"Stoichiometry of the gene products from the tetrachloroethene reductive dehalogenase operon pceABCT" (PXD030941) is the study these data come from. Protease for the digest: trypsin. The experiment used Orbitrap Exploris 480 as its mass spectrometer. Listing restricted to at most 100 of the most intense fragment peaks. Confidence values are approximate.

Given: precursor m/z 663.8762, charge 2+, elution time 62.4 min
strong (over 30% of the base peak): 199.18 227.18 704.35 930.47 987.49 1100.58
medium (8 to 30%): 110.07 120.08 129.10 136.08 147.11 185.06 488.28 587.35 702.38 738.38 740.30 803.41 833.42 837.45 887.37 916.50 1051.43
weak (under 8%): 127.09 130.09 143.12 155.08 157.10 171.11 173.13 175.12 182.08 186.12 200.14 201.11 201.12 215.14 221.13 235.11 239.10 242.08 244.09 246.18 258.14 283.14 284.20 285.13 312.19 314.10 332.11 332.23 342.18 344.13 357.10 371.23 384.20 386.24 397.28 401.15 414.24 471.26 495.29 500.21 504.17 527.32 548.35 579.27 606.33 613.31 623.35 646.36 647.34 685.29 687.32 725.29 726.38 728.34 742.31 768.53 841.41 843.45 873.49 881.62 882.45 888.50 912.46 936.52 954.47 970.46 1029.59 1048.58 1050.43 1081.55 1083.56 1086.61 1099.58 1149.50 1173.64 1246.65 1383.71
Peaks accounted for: 987.49 y9, 930.47 y8, 199.18 a2, 1100.58 y10, 227.18 b2, 702.38 y6, 129.10 y1-H2O, 833.42 y7, 587.35 y5, 488.28 y4, 147.11 y1, 143.12 internal IG-CO, 171.11 internal IG, 912.46 y8-H2O, 970.46 y9-NH3, 155.08 internal GP, 284.20 internal IIG, 130.09 y1-NH3, 401.15 internal GPMD, 127.09 internal GP-CO, 685.29 internal PMDVNQ, 397.28 b4, 471.26 y4-NH3, 246.18 y2, 344.13 internal PMD, 342.18 internal VNQ
Peptide call: LIIGPMDVNQVK, probability 99%
Modified residues: none | Bonds covered: 9 of 11 | Residues whose order the peaks leave open: N9-Q10